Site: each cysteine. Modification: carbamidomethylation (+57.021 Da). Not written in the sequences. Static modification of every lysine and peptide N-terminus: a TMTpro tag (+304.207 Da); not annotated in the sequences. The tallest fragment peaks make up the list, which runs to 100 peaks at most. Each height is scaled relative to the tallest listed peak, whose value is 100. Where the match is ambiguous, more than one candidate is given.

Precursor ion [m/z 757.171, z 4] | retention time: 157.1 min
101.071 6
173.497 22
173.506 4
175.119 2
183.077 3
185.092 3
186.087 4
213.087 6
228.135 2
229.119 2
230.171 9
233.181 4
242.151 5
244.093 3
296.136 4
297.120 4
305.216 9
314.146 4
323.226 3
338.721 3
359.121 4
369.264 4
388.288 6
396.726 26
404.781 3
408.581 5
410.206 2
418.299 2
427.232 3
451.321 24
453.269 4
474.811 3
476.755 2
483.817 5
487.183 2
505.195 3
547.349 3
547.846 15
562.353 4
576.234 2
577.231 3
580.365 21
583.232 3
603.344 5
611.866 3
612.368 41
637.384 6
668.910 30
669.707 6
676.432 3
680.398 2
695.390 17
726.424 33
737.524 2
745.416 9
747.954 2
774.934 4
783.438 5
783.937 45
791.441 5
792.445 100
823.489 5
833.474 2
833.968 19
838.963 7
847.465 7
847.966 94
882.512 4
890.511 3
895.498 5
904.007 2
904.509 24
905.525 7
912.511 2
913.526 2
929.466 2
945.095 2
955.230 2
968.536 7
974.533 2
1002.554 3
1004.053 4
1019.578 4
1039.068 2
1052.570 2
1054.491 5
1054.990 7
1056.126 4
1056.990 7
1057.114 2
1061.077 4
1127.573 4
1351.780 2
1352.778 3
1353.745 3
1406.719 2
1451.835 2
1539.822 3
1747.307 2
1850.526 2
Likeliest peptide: KAGTQELDDQIQANLPDEK
Assignment confidence: almost certain
Protein's organism: Mus musculus | Neutral mass: 3024.655 Da
Assigned peaks: [(101.071, "immonium Q"), (185.092, "internal PD-CO"), (186.087, "internal AN"), (213.087, "internal PD"), (228.135, "internal NL"), (229.119, "internal LD"), (242.151, "internal QI"), (244.093, "internal DQ"), (305.216, "tag ion"), (314.146, "internal QAN"), (359.121, "internal DDQ"), (369.264, "b1^2"), (396.726, "y4^2"), (404.781, "b2^2"), (427.232, "internal IQAN"), (451.321, "y1"), (453.269, "y5^2"), (474.811, "b4-H2O^2"), (483.817, "b4^2"), (547.846, "b5^2"), (562.353, "y2-H2O"), (580.365, "y2"), (612.368, "b6^2"), (668.910, "b7^2"), (695.390, "y3"), (726.424, "b8^2"), (737.524, "b1"), (774.934, "b9-H2O^2"), (783.937, "b9^2"), (792.445, "y4"), (838.963, "b10-H2O^2"), (847.966, "b10^2"), (895.498, "b11-H2O^2"), (904.509, "b11^2"), (905.525, "y5"), (968.536, "b12^2"), (1002.554, "y6-NH3"), (1004.053, "b13^2"), (1019.578, "y6"), (1052.570, "b14-NH3^2"), (1061.077, "b14^2"), (1451.835, "b8")]

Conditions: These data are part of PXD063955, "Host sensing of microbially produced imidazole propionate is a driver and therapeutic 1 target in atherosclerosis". Organism(s): Mus musculus. The proteins had been digested by trypsin. Fragmentation: HCD; instrument: Orbitrap Fusion.